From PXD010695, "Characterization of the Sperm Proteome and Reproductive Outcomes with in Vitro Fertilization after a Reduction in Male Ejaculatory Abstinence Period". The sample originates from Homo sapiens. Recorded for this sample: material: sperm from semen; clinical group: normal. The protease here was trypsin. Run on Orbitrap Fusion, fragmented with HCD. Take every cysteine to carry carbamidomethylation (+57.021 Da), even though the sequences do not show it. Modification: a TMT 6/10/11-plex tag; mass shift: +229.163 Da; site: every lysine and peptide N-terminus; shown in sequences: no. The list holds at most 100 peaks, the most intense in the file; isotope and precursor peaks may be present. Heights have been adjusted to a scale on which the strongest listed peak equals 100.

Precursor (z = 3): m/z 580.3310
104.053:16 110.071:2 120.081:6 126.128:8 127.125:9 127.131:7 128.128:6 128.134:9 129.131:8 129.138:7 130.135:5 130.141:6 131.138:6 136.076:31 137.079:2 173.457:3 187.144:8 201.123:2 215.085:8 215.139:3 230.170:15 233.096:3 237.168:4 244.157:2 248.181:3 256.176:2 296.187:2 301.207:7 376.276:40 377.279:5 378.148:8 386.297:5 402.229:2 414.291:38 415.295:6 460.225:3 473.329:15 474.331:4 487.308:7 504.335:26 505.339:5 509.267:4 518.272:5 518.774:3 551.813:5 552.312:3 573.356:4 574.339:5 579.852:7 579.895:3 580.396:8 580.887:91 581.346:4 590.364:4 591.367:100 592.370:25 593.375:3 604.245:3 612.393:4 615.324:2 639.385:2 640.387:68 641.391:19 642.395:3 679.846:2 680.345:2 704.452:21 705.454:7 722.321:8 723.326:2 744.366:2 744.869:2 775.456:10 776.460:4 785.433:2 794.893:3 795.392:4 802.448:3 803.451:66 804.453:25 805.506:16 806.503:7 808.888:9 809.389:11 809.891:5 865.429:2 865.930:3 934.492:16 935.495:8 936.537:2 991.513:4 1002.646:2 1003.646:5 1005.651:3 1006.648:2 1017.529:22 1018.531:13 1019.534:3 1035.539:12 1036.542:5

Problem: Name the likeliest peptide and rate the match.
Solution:
#1 AIPEYMTISQK | almost certain, 99%

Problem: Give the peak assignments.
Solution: 376.276: y1 +K; 504.335: y2 +Q; 591.367: y3 +S; 296.187: y3++; 704.452: y4 +I; 805.506: y5 +T; 936.537: y6 +M; 301.207: b1 +A; 414.291: b2 +I; 640.387: b4 +PE; 803.451: b5 +Y; 934.492: b6 +M; 1035.539: b7 +T; 487.308: y2-NH3; 244.157: y2-NH3++; 573.356: y3-H2O; 785.433: b5-H2O; 1017.529: b7-H2O; 386.297: a2; 612.393: a4; 775.456: a5; 187.144: int(TI-CO); 201.123: int(IS); 215.085: int(MT-H2O); 215.139: int(TI); 233.096: int(MT); 104.053: imm. M; 136.076: imm. Y; 230.170: whole tag; 126.128: reporter ion; 127.125: reporter ion; 127.131: reporter ion; 128.128: reporter ion; 128.134: reporter ion; 129.131: reporter ion; 129.138: reporter ion; 130.135: reporter ion; 130.141: reporter ion; 131.138: reporter ion; 137.079: imm. Y iso1; 377.279: y1 iso1; 415.295: b2 iso1; 505.339: y2 iso1; 592.370: y3 iso1; 593.375: y3 iso2; 641.391: b4 iso1; 642.395: b4 iso2; 705.454: y4 iso1; 776.460: a5 iso1; 804.453: b5 iso1; 806.503: y5 iso1; 935.495: b6 iso1; 1018.531: b7-H2O iso1; 1019.534: b7-H2O iso2; 1036.542: b7 iso1